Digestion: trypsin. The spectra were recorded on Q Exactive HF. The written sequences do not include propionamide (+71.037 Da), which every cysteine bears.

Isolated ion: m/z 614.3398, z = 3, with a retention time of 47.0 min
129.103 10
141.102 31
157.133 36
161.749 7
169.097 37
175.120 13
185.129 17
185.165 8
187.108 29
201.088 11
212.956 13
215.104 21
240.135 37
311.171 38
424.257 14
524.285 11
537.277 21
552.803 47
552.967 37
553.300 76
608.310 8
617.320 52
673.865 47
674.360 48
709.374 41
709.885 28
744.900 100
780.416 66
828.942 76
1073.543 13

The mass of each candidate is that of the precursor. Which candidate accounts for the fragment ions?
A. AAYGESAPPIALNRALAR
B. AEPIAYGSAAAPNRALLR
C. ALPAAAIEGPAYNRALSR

It is C, ALPAAAIEGPAYNRALSR.

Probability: 99%
Assignments:
ion	m/z
y(1)	175.12
y(9) 2+	524.29
y(10) 2+	552.80
y(11) 2+	617.32
y(12) 2+	673.87
y(13) 2+	709.37
y(14) 2+	744.90
y(15) 2+	780.42
y(16) 2+	828.94
y(16) 3+	552.97
b(2)	185.13
b(5)	424.26
y(11)-H2O 2+	608.31
a(2)	157.13
int PA-CO	141.10
int PA	169.10
int PAA	240.14
int PAAA	311.17
int PAAAIE	553.30